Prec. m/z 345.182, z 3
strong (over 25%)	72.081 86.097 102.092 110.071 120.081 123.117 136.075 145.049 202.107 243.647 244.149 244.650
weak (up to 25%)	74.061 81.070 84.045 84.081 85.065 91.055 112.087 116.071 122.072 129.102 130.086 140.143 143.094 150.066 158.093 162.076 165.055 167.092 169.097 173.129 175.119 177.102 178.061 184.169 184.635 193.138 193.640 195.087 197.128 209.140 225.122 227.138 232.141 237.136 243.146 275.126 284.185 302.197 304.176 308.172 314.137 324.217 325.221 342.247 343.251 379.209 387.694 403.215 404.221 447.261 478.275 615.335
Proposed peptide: [Gln->pyro-Glu]-QLGHHVGFR
Conf.: 98%
Also possible: -
Modified residues: cyclisation to pyroglutamate on the N-terminus; Chemical formula: C47H68N16O11; Share of listed intensity explained: 29%; Backbone bonds with an ion: 5 of 8; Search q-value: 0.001; Organism: Mus musculus; Neutral mass: 1032.524 Da; Stretches of unproven order: Q1-L2, G3-H4, G7-F8
Peak identities:
| m/z | ion |
|---|---|
| 86.097 | imm(L/I) |
| 110.071 | imm(H) |
| 72.081 | imm(V) |
| 120.081 | imm(F) |
| 197.128 | a2 |
| 175.119 | y1 |
| 379.209 | y3 |
| 84.045 | a1 |
| 615.335 | y5 |
| 478.275 | y4 |
| 308.172 | y5(2+) |
| 158.093 | y1-17 |
| 304.176 | y2-18 |
| 225.122 | b2 |
| 112.087 | imm(R-17) |

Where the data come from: The sample comes from Mus musculus. The study asks how loss of the arginine methyltransferase CARM1 in skeletal muscle changes the protein arginine methylome. Quadriceps muscle from mice with a muscle-specific CARM1 knockout and from controls was digested, and methyl peptides were enriched by high pH strong cation exchange and by immunoaffinity purification for monomethyl, asymmetric dimethyl and symmetric dimethyl arginine. The sample: material: quadriceps muscle; genotype: CARM1 muscle knockout; extract: monomethyl arginine immunoaffinity enrichment. Proteins were cut into peptides with trypsin. Instrument used: Q Exactive HF. Fragmentation used: HCD.